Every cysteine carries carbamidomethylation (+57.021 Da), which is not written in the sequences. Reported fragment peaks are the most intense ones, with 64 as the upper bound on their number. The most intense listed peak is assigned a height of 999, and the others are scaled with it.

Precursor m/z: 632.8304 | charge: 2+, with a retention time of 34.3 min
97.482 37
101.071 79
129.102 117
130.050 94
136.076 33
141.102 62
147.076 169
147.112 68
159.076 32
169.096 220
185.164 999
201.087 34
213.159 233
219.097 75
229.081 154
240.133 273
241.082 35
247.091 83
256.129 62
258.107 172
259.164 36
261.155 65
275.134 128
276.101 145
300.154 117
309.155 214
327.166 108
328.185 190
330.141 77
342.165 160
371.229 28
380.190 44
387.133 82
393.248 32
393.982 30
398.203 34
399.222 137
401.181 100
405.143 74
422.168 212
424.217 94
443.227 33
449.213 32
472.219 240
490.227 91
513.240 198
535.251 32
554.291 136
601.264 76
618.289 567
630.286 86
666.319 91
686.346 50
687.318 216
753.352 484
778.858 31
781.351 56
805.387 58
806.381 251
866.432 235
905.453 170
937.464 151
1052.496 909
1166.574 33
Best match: VIDALSNQYNK [near certain]
Modifications: none
Bonds covered: 8 of 10
Matched peaks:
147.112 y1
261.155 y2
424.217 y3
666.319 y5
753.352 y6
866.432 y7
937.464 y8
1052.496 y9
213.159 b2
328.185 b3
399.222 b4
129.102 y1-H2O
535.251 y4-NH3
185.164 a2
371.229 a4
300.154 internal-IDA
330.141 internal-SNQ
101.071 immonium Q
136.076 immonium Y

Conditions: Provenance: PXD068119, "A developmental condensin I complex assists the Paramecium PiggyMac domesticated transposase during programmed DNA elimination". Sample source (organism): Paramecium tetraurelia. The study asks how the Paramecium PiggyMac (Pgm) domesticated transposase and its PgmL partners are targeted during programmed DNA elimination. Proximity labelling proteomes of Pgm and PgmL4a revealed condensin I subunits, and immunoprecipitations of a developmental condensin tested its physical links to the cleavage machinery. Enzymatic digestion was performed using trypsin. The instrument in this experiment was timsTOF Pro 2.